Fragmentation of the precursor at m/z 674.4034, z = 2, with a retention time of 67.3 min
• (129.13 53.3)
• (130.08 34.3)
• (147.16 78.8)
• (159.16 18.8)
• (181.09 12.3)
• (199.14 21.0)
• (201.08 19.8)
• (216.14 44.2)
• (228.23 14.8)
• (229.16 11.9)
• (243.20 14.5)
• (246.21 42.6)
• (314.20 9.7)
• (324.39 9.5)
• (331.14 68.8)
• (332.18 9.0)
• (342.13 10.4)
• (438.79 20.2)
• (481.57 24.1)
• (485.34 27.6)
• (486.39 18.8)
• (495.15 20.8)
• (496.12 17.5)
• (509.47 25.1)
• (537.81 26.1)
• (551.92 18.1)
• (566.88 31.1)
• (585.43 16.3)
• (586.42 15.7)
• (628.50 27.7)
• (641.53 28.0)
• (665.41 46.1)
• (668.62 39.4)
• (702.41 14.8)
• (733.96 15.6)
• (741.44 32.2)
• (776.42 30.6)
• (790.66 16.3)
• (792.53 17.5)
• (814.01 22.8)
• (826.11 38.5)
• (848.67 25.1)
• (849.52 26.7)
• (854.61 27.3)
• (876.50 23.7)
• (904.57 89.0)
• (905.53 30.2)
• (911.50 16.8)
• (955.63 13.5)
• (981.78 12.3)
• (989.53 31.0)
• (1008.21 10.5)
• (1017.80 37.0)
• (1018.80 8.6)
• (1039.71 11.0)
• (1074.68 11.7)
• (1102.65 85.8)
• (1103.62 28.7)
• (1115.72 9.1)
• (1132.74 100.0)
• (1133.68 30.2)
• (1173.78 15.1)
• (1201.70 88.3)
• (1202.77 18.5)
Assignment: SQDIYLRLLVK
Reliability: 0.99
Close rivals: none close
Theoretical neutral mass: 1346.7922 Da
Mass error: +0.0 ppm
Explained intensity: 63%
Bonds covered: 9 of 10
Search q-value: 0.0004
Measured neutral mass: 1346.792 Da
Residues whose order the peaks leave open: S1-Q2
Marked peaks:
• (129.13 53.3) (y1-H2O)
• (130.08 34.3) (?)
• (147.16 78.8) (y1)
• (159.16 18.8) (?)
• (181.09 12.3) (?)
• (199.14 21.0) (b2-NH3)
• (201.08 19.8) (?)
• (216.14 44.2) (b2)
• (228.23 14.8) (y2-H2O)
• (229.16 11.9) (?)
• (243.20 14.5) (?)
• (246.21 42.6) (y2)
• (314.20 9.7) (b3-NH3)
• (324.39 9.5) (?)
• (331.14 68.8) (b3)
• (332.18 9.0) (?)
• (342.13 10.4) (?)
• (438.79 20.2) (b7^2)
• (481.57 24.1) (?)
• (485.34 27.6) (?)
• (486.39 18.8) (?)
• (495.15 20.8) (?)
• (496.12 17.5) (?)
• (509.47 25.1) (y8^2)
• (537.81 26.1) (?)
• (551.92 18.1) (b9^2)
• (566.88 31.1) (y9^2)
• (585.43 16.3) (?)
• (586.42 15.7) (?)
• (628.50 27.7) (y5)
• (641.53 28.0) (?)
• (665.41 46.1) (precursor-H2O^2)
• (668.62 39.4) (?)
• (702.41 14.8) (b6-H2O)
• (733.96 15.6) (?)
• (741.44 32.2) (y6)
• (776.42 30.6) (?)
• (790.66 16.3) (?)
• (792.53 17.5) (?)
• (814.01 22.8) (?)
• (826.11 38.5) (?)
• (848.67 25.1) (?)
• (849.52 26.7) (?)
• (854.61 27.3) (?)
• (876.50 23.7) (b7)
• (904.57 89.0) (y7)
• (905.53 30.2) (y7 13C)
• (911.50 16.8) (?)
• (955.63 13.5) (?)
• (981.78 12.3) (?)
• (989.53 31.0) (b8)
• (1008.21 10.5) (?)
• (1017.80 37.0) (y8)
• (1018.80 8.6) (y8 13C)
• (1039.71 11.0) (?)
• (1074.68 11.7) (a9)
• (1102.65 85.8) (b9)
• (1103.62 28.7) (b9 13C)
• (1115.72 9.1) (y9-NH3)
• (1132.74 100.0) (y9)
• (1133.68 30.2) (y9 13C)
• (1173.78 15.1) (?)
• (1201.70 88.3) (b10)
• (1202.77 18.5) (b10 13C)

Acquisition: Taxon: Homo sapiens. Interactome study of the invadopodia scaffold protein TKS5 (SH3PXD2A) in MDA-MB-231 breast cancer cells plated for 90 min on fibrillar type I collagen. Anti-GFP immunoprecipitates from cells stably expressing TKS5-GFP were compared with those from parental cells not expressing TKS5-GFP, in biological triplicate. Sample conditions: strain: MDA-MB-231; material: cell lysate; treatment: plated on fibrillar type I collagen; time: 90 min on collagen; extract: anti-GFP immunoprecipitation (GFP-Trap), on-bead digest. The proteins underwent trypsin digestion. MS instrument: Orbitrap Fusion | fragmentation: HCD. Low-resolution MS/MS; allow 0.5 m/z on fragment masses.